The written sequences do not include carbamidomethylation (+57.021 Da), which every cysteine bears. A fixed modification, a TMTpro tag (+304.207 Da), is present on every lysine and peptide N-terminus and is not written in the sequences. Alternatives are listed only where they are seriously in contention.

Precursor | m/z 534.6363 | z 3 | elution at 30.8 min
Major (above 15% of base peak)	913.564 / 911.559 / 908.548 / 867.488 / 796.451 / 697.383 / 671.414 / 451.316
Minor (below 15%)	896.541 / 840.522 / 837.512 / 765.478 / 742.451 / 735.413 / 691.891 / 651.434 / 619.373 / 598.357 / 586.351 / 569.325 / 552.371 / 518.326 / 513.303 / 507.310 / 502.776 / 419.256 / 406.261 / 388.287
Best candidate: TYQVAHM[Oxidation]K [very strong]
Mods: oxidation on M7
Molecular formula: C59[13C]14H118N14[15N]4O19S
Share of listed intensity explained: 38%
Cleavages seen: 7 of 7
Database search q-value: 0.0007
Order not shown by the fragments: none
Assigned peaks: b1 = 406.26, y1 = 451.32, b6++ = 502.78, precursor-CH4SO+++ = 513.30, b2 = 569.33, y2 = 598.36, y3-CH4SO = 671.41, b3 = 697.38, y3 = 735.41, y4-CH4SO = 742.45, b4 = 796.45, b5 = 867.49

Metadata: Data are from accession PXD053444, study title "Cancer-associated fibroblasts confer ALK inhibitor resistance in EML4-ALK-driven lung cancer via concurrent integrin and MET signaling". The sample under study is from Homo sapiens. Recorded for this sample: run type: fraction series; extract: whole proteome (no phospho-enrichment); tmt channels: vehicle (DMSO) or ALK inhibitor (AL1), monoculture or coculture with fibroblasts, 4 replicates each; fraction: 17. Protein cleavage by trypsin. MS used: Q Exactive.